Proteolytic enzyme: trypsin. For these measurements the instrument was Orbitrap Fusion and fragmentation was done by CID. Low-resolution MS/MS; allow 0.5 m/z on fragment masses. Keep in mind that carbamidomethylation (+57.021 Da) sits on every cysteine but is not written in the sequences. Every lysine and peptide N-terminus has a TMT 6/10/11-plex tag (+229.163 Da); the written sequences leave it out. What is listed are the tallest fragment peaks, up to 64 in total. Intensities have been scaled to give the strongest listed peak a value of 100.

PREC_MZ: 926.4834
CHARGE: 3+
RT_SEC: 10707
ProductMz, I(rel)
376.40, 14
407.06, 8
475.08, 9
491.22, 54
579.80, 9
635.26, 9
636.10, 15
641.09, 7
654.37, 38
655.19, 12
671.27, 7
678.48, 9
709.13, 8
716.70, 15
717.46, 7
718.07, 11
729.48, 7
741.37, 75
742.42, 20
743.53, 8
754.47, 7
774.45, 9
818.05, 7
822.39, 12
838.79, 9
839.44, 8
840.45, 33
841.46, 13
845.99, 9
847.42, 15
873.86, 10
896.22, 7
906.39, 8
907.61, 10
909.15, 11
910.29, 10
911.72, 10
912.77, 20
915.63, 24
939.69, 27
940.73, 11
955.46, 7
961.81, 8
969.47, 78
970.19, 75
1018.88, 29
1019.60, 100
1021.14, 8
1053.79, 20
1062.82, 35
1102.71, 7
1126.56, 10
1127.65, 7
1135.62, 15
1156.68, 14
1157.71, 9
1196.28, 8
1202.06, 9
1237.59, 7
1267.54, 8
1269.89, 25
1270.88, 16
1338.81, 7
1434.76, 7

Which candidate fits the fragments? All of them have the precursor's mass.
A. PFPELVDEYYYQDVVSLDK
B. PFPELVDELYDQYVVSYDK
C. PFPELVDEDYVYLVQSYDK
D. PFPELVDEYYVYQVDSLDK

Choice B, PFPELVDELYDQYVVSYDK.

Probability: 99%
Annotated peaks: y1 (376.40); y2 (491.22); y3 (654.37); y4 (741.37); y5 (840.45); y6 (939.69); y7 (1102.71); b6 (912.77); b8 (1156.68); b9 (1269.89); b11++ (774.45); b12++ (838.79); b14++ (969.47); b16++ (1062.82); b18++ (1202.06); b16-H2O++ (1053.79); y3 isotope (655.19); y4 isotope (742.42); y5 isotope (841.46); y6 isotope (940.73); b8 isotope (1157.71); b9 isotope (1270.88)